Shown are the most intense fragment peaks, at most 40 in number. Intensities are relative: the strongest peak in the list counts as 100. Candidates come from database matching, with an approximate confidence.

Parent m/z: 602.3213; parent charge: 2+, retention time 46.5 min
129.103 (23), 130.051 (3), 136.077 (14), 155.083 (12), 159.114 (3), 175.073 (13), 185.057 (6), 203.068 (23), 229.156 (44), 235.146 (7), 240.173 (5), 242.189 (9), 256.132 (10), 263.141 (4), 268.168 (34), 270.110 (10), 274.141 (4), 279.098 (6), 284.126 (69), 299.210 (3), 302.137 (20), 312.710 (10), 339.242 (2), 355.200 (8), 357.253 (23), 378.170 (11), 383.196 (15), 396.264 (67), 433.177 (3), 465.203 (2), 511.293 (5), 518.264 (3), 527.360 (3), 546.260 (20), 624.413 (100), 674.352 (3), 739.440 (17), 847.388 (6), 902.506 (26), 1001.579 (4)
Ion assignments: y2 at 229.156, y3 at 357.253, y5 at 527.360, y6 at 624.413, y6 2+ at 312.710, y7 at 739.440, y8 at 902.506, y9 at 1001.579, b2 at 203.068, b3 at 302.137, b4 at 465.203, b8 at 847.388, y3-H2O at 339.242, b2-H2O at 185.057, b3-H2O at 284.126, a2 at 175.073, a3 at 274.141, internal PG at 155.083, internal VY-CO at 235.146, internal LK at 242.189, internal VY at 263.141, internal PGL at 268.168, internal DPG at 270.110, internal YD at 279.098, internal GLK at 299.210, internal VYD at 378.170, internal DPGL at 383.196, internal PGLK at 396.264, internal YDPG at 433.177, immonium Y at 136.077
Plausible peptides:
- DSVYDPGLKPL, near certain
Molecular formula: C55H86N12O18
Explained intensity: 87%
Backbone bonds with an ion: 7 of 10
Organism: Homo sapiens
Observed mass: 1202.628 Da

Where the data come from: Species of origin: Homo sapiens. How were the ions fragmented? By HCD.